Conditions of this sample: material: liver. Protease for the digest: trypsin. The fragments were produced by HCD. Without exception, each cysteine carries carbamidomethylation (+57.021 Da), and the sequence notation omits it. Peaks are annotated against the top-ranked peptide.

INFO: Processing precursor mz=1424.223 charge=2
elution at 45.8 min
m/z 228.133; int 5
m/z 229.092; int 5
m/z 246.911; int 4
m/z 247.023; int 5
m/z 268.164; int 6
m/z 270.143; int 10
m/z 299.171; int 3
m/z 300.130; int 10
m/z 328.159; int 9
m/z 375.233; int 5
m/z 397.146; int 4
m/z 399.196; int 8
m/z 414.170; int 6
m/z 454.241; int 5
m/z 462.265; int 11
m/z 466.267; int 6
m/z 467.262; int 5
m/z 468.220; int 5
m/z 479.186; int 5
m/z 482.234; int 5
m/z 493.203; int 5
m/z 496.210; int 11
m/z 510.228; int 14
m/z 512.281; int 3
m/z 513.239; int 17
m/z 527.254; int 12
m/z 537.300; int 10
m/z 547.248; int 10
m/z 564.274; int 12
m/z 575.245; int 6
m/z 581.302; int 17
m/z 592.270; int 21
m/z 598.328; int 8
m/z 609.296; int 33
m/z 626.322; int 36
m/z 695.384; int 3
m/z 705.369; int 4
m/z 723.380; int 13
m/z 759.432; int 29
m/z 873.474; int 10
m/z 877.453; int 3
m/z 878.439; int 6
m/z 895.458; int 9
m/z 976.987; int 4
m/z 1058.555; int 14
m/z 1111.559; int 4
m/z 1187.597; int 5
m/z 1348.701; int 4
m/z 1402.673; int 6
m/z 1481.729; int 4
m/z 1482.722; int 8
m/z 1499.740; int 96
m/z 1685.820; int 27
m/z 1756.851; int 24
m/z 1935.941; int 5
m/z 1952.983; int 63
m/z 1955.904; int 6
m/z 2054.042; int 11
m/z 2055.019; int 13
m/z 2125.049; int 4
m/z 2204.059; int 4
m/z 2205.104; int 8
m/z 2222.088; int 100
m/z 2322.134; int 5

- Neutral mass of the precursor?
  It is 2846.431 Da, since (m/z − 1.00728) × 2 gives that value.

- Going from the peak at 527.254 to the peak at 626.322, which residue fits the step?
  Gap: 99.068 | Match: valine (V) | Residue mass: 99.068

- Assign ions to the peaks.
  b2 228.13
int(NN) 229.09
int(VPA) 268.16
int(PAT) 270.14
b3 299.17
int(NAN) 300.13
int(NNV) 328.16
y3 375.23
int(ANNV) 399.20
int(NANN) 414.17
int(PVAW) 454.24
y4 462.27
int(PATPV) 466.27
b5-NH3 510.23
b5 527.25
int(PATPVA) 537.30
a6 598.33
b6-NH3 609.30
b6 626.32
a7 695.38
b7-H2O 705.37
b7 723.38
y7 759.43
y8 873.47
b9-H2O 877.45
b9-NH3 878.44
b9 895.46
y18++ 976.99
y10 1058.56
y21++ 1111.56
y11 1187.60
b13 1348.70
y13 1402.67
y14-H2O 1481.73
y14-NH3 1482.72
y14 1499.74
y15 1685.82
y16 1756.85
y18-NH3 1935.94
y18 1952.98
y20 2125.05

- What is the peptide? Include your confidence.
  LNANNVPATPVAWPSQEGQNPSLSSIR (secure)

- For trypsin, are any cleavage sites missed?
  None were missed.

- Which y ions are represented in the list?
  y3, y4, y7, y8, y10, y11, y13, y14, y15, y16, y18, y20 and y21.

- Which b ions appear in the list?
  b2, b3, b5, b6, b7, b9 and b13.

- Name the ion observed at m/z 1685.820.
  The annotation at m/z 1685.820 is y15, which stands for the last 15 residues (WPSQEGQNPSLSSIR), charge 1+.